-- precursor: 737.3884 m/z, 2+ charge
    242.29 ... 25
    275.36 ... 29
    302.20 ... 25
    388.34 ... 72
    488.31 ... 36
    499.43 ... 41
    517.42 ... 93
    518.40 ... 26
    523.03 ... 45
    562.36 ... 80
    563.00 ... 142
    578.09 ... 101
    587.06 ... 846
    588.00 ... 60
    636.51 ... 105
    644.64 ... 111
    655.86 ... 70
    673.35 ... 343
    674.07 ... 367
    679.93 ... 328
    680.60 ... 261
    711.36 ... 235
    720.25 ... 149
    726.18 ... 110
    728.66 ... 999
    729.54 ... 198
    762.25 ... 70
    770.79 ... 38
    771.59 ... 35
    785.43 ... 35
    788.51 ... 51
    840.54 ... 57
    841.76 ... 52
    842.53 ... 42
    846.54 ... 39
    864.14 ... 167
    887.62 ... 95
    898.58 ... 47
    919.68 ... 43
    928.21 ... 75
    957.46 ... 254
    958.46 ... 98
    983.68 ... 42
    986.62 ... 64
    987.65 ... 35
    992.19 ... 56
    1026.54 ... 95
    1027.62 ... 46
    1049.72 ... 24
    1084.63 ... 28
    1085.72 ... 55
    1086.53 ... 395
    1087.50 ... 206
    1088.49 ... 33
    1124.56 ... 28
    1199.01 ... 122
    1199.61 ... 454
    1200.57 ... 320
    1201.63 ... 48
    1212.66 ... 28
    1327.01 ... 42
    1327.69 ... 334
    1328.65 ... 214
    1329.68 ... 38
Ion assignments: 275.36: y2, 302.20: b3, 388.34: y3, 488.31: b4, 499.43: y4-H2O, 517.42: y4, 518.40: y4 M+1, 578.09: y9-H2O(2+), 587.06: y9(2+), 644.64: y10(2+), 679.93: y11(2+), 728.66: prec-H2O(2+), 788.51: y6, 887.62: y7, 957.46: b8, 958.46: b8 M+1, 986.62: y8, 987.65: y8 M+1, 1086.53: b9, 1087.50: b9 M+1, 1199.61: b10, 1200.57: b10 M+1, 1327.69: b11, 1328.65: b11 M+1
Candidate: DADWVVRDEIKK (0.99)
Calculated mass: 1472.7623 Da | Precursor mass error: -0.1 ppm | Protein match: GMP synthase [glutamine-hydrolyzing] (guaA, B1XLR5) | Observed mass: 1472.762 Da

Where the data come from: Species in the dataset: Synechococcus sp. and Picosynechococcus sp. PCC 7002. Sample conditions: strain: PCC 7002; material: cells; medium: A+ medium, 37 °C, continuous light; treatment: biotin-phenol 2.5 mM 30 min then H2O2 10 mM 1 min (APEX2 labelling); extract: streptavidin enrichment of biotinylated proteins, on-bead trypsin digest. The enzyme used for digestion was trypsin. Spectrometer: Q Exactive HF-X. Expect fragment mass errors of up to 0.5 m/z.